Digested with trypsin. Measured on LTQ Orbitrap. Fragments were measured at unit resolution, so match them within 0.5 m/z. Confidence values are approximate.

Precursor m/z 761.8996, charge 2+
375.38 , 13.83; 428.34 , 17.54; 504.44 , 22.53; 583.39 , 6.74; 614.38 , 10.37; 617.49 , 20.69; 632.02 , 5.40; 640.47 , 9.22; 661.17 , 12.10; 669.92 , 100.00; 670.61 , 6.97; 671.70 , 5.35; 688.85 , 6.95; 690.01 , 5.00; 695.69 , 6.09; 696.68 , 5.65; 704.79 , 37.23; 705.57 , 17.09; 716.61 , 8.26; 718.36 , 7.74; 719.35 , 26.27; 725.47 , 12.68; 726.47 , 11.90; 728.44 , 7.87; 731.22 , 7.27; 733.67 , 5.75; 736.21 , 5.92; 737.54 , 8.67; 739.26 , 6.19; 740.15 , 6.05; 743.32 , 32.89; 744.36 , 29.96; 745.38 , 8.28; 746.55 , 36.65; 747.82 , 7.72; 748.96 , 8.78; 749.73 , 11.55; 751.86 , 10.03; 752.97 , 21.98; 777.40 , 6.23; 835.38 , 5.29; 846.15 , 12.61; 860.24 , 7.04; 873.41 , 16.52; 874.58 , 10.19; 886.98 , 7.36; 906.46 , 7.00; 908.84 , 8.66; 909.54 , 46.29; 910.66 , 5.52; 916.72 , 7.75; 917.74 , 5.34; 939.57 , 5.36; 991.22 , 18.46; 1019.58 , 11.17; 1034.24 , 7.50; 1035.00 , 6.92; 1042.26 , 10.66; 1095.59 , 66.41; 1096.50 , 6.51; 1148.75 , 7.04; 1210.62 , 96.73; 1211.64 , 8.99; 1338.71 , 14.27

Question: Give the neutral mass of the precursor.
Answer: Subtract 1.00728 from the m/z and multiply the result by 2: 1521.785 Da.

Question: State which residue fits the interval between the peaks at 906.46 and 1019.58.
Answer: The gap is 113.12, which matches leucine or isoleucine (L/I), residue mass 113.08.

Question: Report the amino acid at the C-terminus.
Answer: Arginine, symbol R.

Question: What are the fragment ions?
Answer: 375.38 = y3; 428.34 = b4; 504.44 = y4; 614.38 = b5; 617.49 = y5; 669.92 = y10++; 728.44 = y6-H2O; 746.55 = y6; 752.97 = precursor-H2O++; 777.40 = b6; 906.46 = b7; 909.54 = y7; 910.66 = y7 isotope; 1019.58 = b8; 1095.59 = y8; 1096.50 = y8 isotope; 1148.75 = b9; 1210.62 = y9; 1211.64 = y9 isotope; 1338.71 = y10

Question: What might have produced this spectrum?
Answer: AIKDWYEIESIR (firm, 99%)

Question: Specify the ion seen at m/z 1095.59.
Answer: m/z: 1095.59 | Ion: y8 | Description: the last 8 residues (WYEIESIR), charge 1+